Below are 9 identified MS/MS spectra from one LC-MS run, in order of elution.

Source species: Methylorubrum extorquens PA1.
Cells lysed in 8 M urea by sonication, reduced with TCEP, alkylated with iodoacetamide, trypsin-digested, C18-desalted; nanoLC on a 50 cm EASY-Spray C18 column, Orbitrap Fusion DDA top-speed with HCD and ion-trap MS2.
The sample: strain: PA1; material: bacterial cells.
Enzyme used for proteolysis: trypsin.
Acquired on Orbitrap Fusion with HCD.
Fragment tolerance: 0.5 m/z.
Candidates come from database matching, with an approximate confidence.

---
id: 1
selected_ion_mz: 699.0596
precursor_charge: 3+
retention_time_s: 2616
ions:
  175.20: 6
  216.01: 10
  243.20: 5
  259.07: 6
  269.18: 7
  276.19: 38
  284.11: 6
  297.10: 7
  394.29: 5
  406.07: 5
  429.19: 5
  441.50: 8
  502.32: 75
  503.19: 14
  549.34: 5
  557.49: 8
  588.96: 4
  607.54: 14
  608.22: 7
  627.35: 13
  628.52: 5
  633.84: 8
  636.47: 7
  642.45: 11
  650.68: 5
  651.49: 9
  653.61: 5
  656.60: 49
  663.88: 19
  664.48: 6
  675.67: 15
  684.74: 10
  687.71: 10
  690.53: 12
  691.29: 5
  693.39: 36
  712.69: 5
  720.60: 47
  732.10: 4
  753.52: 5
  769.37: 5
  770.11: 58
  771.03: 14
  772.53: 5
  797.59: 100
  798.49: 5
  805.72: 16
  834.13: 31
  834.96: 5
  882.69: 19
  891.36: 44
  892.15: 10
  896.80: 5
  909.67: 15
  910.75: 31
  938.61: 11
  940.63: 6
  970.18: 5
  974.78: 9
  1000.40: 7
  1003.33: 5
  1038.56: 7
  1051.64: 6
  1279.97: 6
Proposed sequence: AGSVNKVILVGNLGRDPETR (0.99)
Calculated monoisotopic mass: 2094.1546 Da
Observed mass: 2094.157 Da
Assigned peaks: 175.20 (y1); 216.01 (b3); 276.19 (y2); 429.19 (b5); 502.32 (y4); 503.19 (y4 13C); 557.49 (b6); 607.54 (y11^2+ or b18^3+); 656.60 (b7 or y18^3+); 663.88 (y12^2+); 675.67 (y19^3+); 693.39 (p-H2O^3+); 720.60 (y13^2+); 769.37 (b8); 770.11 (y14^2+); 797.59 (b16^2+); 834.13 (y15^2+); 882.69 (b9); 891.36 (y16^2+); 910.75 (b18^2+); 940.63 (y17^2+); 1038.56 (b11)

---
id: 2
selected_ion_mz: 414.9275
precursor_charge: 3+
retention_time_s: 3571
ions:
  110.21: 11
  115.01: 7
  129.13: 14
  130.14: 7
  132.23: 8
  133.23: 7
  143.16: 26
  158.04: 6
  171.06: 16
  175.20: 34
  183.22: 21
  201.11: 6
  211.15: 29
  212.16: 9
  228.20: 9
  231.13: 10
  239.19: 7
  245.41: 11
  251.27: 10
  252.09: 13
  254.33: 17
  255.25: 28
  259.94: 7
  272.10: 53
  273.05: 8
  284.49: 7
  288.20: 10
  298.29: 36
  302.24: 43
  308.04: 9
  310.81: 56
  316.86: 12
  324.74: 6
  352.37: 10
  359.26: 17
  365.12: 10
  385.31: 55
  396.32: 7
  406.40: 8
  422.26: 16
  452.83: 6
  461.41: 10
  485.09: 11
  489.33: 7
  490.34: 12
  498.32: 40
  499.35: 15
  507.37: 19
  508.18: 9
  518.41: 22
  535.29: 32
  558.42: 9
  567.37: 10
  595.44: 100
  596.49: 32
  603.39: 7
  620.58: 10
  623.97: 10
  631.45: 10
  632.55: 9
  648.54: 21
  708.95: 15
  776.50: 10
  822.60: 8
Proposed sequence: LGLHNIPLIPR (0.99)
Calculated monoisotopic mass: 1241.7608 Da
Observed mass: 1241.761 Da
Assigned peaks: 110.21 (H immonium); 143.16 (a2); 158.04 (y1-NH3); 171.06 (b2); 175.20 (y1); 211.15 (b4^2+); 255.25 (y2-NH3); 272.10 (y2); 298.29 (y5^2+); 324.74 (b6^2+); 385.31 (y3); 498.32 (y4); 499.35 (y4 13C); 535.29 (b5 or b10^2+); 595.44 (y5); 596.49 (y5 13C); 648.54 (b6); 822.60 (y7)

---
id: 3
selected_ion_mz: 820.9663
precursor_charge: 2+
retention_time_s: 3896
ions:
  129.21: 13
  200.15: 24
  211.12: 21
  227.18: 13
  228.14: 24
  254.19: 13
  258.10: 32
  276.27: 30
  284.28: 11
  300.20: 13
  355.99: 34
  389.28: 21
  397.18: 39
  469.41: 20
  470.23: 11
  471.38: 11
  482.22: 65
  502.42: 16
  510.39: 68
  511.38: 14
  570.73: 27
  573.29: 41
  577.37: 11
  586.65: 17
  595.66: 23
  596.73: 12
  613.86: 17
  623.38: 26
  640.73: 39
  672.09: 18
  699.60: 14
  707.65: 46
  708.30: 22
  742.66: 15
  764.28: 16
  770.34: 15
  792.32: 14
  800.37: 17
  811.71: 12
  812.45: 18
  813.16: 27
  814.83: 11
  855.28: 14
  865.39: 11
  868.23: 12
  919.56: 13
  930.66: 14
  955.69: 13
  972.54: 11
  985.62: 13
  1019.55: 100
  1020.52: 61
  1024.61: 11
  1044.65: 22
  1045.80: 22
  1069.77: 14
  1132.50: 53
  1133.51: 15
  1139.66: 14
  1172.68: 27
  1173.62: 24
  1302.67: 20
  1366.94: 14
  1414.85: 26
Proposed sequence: NIAGIKDAGIDALIEK (0.99)
Calculated monoisotopic mass: 1639.9145 Da
Observed mass: 1639.918 Da
Assigned peaks: 129.21 (y1-H2O); 200.15 (a2); 211.12 (b2-NH3); 228.14 (b2); 258.10 (y2-H2O); 276.27 (y2); 355.99 (b4); 389.28 (y3); 469.41 (b5); 502.42 (y4); 573.29 (y5); 672.09 (y13^2+); 707.65 (y14^2+); 764.28 (y15^2+); 1044.65 (y10); 1139.66 (b12); 1172.68 (y11); 1173.62 (y11 13C)

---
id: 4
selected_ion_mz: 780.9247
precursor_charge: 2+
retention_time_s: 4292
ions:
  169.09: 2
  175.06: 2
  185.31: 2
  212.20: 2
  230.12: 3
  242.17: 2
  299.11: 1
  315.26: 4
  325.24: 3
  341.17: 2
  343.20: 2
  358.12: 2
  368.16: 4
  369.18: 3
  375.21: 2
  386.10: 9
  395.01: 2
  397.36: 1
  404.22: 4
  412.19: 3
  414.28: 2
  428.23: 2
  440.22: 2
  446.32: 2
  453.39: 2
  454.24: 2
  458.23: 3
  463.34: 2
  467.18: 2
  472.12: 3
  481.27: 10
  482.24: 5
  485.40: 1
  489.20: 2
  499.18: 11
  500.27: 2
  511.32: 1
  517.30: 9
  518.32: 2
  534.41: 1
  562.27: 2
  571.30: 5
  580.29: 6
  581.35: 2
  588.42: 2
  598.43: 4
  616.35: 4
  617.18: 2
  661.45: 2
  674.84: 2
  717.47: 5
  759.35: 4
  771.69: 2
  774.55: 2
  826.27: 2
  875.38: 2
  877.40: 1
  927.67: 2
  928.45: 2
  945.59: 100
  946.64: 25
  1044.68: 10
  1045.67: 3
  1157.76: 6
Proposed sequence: SSTGALVPMGTLASIR (0.90)
Calculated monoisotopic mass: 1559.8341 Da
Observed mass: 1559.835 Da
Assigned peaks: 315.26 (b4-H2O); 386.10 (b5-H2O); 404.22 (b5); 446.32 (y4); 499.18 (b6-H2O); 517.30 (b6); 518.32 (b6 13C); 598.43 (b7-H2O); 616.35 (b7); 617.18 (b7 13C); 717.47 (y7); 945.59 (y9); 946.64 (y9 13C); 1044.68 (y10); 1045.67 (y10 13C); 1157.76 (y11)

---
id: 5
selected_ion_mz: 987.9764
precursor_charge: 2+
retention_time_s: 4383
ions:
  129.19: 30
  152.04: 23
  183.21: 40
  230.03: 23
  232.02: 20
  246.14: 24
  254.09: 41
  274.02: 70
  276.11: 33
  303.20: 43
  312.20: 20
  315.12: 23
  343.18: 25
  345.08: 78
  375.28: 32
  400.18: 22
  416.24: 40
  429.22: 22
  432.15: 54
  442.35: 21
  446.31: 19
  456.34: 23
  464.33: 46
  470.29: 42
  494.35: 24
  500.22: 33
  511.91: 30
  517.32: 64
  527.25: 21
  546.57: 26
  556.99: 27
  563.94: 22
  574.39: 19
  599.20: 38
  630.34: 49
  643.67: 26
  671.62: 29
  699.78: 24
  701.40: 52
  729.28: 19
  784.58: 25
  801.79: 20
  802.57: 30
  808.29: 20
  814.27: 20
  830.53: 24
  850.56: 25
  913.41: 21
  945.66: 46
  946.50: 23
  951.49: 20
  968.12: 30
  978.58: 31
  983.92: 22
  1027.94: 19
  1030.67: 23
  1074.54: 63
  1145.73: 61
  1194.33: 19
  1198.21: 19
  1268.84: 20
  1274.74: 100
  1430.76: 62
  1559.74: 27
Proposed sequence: IC[Carbamidomethyl]AAEGVEAEDEALAAVTR (0.99)
Calculated monoisotopic mass: 1973.9364 Da
From protein: DNA polymerase III subunit gamma/tau (dnaX, A0AAX3WK65)
Residues: 222-240
Observed mass: 1973.938 Da
Assigned peaks: 246.14 (a2); 274.02 (b2); 276.11 (y2); 345.08 (b3); 375.28 (y3); 416.24 (b4); 429.22 (y4-NH3); 446.31 (y4); 517.32 (y5); 527.25 (b5-H2O); 574.39 (a6); 630.34 (y6); 701.40 (b7 or y7); 802.57 (a8); 830.53 (y8 or b8); 945.66 (y9); 946.50 (y9 13C); 978.58 (p-H2O^2+); 1030.67 (b10); 1074.54 (y10); 1145.73 (y11); 1274.74 (y12); 1430.76 (y14); 1559.74 (y15)

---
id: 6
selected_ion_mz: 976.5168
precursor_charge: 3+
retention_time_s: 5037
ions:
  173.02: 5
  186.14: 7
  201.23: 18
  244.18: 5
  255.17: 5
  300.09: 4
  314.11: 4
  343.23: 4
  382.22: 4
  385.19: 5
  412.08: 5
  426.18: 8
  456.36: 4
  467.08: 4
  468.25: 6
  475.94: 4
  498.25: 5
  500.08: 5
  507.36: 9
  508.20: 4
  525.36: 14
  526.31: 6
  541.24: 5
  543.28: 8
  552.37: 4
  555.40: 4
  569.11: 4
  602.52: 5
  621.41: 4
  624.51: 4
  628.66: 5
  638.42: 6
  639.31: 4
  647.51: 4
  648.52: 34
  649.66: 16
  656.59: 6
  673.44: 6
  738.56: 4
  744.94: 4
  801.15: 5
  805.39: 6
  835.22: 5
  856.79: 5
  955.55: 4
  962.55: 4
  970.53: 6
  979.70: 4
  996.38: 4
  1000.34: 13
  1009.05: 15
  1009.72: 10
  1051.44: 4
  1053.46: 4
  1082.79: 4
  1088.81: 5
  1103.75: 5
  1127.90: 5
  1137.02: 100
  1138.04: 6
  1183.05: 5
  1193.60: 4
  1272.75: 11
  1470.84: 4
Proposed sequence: TVIATGLPASPGAAVGEIVFNSEEAEAAKK (0.90)
Calculated monoisotopic mass: 2926.5288 Da
Observed mass: 2926.529 Da
Assigned peaks: 201.23 (b2); 525.36 (b6-H2O); 526.31 (b6-H2O 13C); 543.28 (b6); 638.42 (b7-H2O); 656.59 (b7); 962.55 (y9); 1000.34 (y20-H2O^2+); 1009.05 (y20^2+); 1137.02 (y23^2+)

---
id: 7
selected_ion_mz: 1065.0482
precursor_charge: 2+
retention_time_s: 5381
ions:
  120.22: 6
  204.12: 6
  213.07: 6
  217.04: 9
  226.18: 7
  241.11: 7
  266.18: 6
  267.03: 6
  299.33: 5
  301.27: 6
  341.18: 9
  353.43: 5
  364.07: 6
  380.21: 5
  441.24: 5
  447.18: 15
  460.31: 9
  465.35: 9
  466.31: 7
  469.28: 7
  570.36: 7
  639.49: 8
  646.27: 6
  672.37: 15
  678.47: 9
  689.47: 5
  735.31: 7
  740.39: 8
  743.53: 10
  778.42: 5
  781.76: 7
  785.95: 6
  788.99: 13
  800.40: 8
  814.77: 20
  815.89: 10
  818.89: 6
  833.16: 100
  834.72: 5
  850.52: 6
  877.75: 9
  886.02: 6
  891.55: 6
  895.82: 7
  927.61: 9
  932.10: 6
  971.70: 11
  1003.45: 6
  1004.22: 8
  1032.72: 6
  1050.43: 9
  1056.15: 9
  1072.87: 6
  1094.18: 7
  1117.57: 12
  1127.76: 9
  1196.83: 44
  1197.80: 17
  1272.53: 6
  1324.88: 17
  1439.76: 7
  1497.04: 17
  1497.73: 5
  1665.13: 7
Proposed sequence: SEFTPAGDQPTAIAALVEGVR (0.99)
Calculated monoisotopic mass: 2128.0800 Da
From protein: UvrABC system protein B (uvrB, A0AAX3WCL1)
Residues: 186-206
Observed mass: 2128.082 Da
Assigned peaks: 120.22 (F immonium); 217.04 (b2); 364.07 (b3); 447.18 (b4-H2O); 460.31 (y4); 465.35 (b4); 672.37 (y6 or b7-H2O); 743.53 (y7); 814.77 (y8); 815.89 (y8 13C); 833.16 (y17^2+); 927.61 (y9); 1056.15 (p-H2O^2+); 1196.83 (y12); 1197.80 (y12 13C); 1324.88 (y13); 1497.04 (y15); 1665.13 (y17)

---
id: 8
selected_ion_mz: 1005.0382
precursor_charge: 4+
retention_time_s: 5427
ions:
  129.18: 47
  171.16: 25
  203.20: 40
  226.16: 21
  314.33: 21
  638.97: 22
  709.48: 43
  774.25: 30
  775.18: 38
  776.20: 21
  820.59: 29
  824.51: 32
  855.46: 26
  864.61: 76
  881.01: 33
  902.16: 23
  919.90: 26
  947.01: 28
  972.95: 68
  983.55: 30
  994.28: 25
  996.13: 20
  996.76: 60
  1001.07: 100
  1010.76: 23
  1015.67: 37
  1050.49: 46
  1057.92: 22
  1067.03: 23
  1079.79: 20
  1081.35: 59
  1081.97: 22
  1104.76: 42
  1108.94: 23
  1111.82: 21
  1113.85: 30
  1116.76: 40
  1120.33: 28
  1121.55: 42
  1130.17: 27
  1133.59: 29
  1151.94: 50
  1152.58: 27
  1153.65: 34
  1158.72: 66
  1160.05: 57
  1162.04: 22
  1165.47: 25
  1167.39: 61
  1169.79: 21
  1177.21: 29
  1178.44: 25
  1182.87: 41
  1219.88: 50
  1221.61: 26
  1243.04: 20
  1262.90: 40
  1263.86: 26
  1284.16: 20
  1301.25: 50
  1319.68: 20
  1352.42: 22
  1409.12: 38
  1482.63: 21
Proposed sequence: VMELAPTKPAEHLMVLNLSGRGDKDIPQVAQIFGQTL (0.90)
Calculated monoisotopic mass: 4016.1227 Da
From protein: Tryptophan synthase beta chain (trpB, B7L1H4)
Residues: 377-413
Observed mass: 4016.124 Da
Assigned peaks: 203.20 (a2); 709.48 (b13^2+); 775.18 (b14^2+); 824.51 (b15^2+); 881.01 (b16^2+); 902.16 (b25^3+); 994.28 (y27^3+ or b18^2+); 1015.67 (y19^2+); 1067.03 (b20^2+); 1104.76 (y10); 1120.33 (y21-H2O^2+ or y31-H2O^3+); 1151.94 (b32^3+); 1158.72 (y32^3+); 1167.39 (b11); 1219.88 (b34^3+); 1221.61 (b23-H2O^2+); 1352.42 (b25^2+); 1409.12 (b26^2+)

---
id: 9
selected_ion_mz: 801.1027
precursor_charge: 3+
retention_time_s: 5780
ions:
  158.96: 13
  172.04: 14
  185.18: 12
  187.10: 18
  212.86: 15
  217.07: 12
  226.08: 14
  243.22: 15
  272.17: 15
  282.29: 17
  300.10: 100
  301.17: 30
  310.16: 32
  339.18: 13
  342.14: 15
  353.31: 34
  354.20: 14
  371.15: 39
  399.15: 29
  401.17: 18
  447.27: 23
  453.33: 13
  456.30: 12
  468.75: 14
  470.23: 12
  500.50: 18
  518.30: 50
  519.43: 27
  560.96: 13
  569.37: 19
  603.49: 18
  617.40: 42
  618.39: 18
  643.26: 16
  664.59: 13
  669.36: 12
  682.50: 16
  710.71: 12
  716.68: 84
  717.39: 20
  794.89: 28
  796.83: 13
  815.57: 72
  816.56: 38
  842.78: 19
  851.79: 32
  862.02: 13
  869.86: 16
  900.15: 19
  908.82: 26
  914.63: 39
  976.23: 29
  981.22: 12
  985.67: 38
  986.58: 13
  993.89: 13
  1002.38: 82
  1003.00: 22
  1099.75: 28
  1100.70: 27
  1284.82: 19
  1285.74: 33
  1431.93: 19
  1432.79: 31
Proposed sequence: ADLVSTLNGVFNANAVVVVAHYK (0.99)
Calculated monoisotopic mass: 2400.2801 Da
From protein: Large ribosomal subunit protein uL10 (rplJ, A9W8N6)
Residues: 7-29
Observed mass: 2400.286 Da
Assigned peaks: 187.10 (b2); 272.17 (a3); 282.29 (b3-H2O); 300.10 (b3); 310.16 (y2); 447.27 (y3); 518.30 (y4); 569.37 (b6-H2O); 617.40 (y5); 618.39 (y5 13C); 643.26 (y12^2+ or b13-H2O^2+); 682.50 (b7-H2O); 716.68 (y13^2+); 815.57 (y7); 816.56 (y7 13C); 851.79 (y16^2+); 914.63 (y8); 985.67 (y9); 986.58 (y9 13C); 1002.38 (y19^2+); 1099.75 (y10); 1284.82 (y12); 1431.93 (y13)